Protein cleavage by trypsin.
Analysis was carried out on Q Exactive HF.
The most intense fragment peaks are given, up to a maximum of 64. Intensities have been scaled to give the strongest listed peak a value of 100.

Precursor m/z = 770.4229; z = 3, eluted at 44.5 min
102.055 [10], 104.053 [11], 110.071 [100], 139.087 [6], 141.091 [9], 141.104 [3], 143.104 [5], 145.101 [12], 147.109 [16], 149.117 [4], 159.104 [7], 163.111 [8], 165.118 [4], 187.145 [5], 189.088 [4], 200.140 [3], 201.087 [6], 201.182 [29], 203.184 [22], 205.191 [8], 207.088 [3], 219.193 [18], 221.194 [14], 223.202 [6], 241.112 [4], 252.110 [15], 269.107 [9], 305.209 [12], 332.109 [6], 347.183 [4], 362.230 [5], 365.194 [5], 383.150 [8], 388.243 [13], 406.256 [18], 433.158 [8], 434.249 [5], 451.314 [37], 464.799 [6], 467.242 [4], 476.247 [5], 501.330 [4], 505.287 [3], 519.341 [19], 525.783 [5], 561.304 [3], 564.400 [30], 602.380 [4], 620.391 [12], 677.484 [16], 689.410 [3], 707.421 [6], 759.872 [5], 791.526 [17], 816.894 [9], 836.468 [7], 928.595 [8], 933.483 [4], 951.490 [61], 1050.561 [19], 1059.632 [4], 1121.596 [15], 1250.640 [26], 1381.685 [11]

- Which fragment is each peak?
  y1 +K(itraq8) (451.314) | y2 +L (564.400) | y3 +I (677.484) | y4 +N (791.526) | y5 +H (928.595) | y5²⁺ (464.799) | y6 +M (1059.632) | b1 +(itraq8)-T (406.256) | b2 +I (519.341) | b3 +T (620.391) | b4 +S (707.421) | b5 +E (836.468) | b6 +D (951.490) | b7 +V (1050.561) | b8 +A (1121.596) | b9 +E (1250.640) | b10 +M (1381.685) | b11²⁺ +H (759.872) | b12²⁺ +N (816.894) | b2-H2O (501.330) | b3-H2O (602.380) | b4-H2O (689.410) | b6-H2O (933.483) | internal TS (189.088) | internal AE (201.087) | internal MH-CO (241.112) | internal HN (252.110) | internal MH (269.107) | internal SED (332.109) | internal HNI (365.194) | internal MHN (383.150) | internal TSED (433.158) | immonium E (102.055) | immonium M (104.053) | immonium H (110.071) | cleaved tag (305.209)

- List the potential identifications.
  (itraq8)-TITSEDVAEMHNILK(itraq8), 0.99

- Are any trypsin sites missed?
  The peptide contains none.

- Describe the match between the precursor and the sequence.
  m/z calculated: 770.4259. Resulting error: -3.9 ppm.

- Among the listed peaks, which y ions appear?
  y1, y2, y3, y4, y5 and y6.

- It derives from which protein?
  Phosphatidylinositol 5-phosphate 4-kinase type-2 alpha (PIP4K2A, A0A452FNV9), residues 145 to 159.